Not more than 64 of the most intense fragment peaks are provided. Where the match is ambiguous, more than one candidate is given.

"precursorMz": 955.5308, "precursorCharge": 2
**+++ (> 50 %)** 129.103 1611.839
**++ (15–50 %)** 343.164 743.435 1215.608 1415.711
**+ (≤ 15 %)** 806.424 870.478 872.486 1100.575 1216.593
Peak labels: 743.435: y7 | 872.486: y8 | 1100.575: y10 | 1215.608: y11 | 1415.711: y13 | 1611.839: y15 | 806.424: y15++ | 870.478: y16++ | 129.103: y1-H2O
Candidate peptides: {"GLKPVSIDEVEPATDIVK": "highly likely, 90%"}
Modified residues: none
Monoisotopic mass: 1909.0408 Da
Intensity explained: 92%
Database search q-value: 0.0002
From protein: Glutamate synthase [NADPH] large chain (gltB, Q57A29)
Species: Brucella abortus
Precursor neutral mass: 1909.047 Da
Residues whose order the peaks leave open: G1-L2, P4-V5, S6-I7, E9-V10, P12-K18

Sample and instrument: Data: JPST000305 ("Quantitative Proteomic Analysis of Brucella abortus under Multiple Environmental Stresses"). The sample was taken from Brucella abortus. Conditions of this sample: strain: 104-M; material: cells. Proteins were digested with trypsin. Measured on Q Exactive.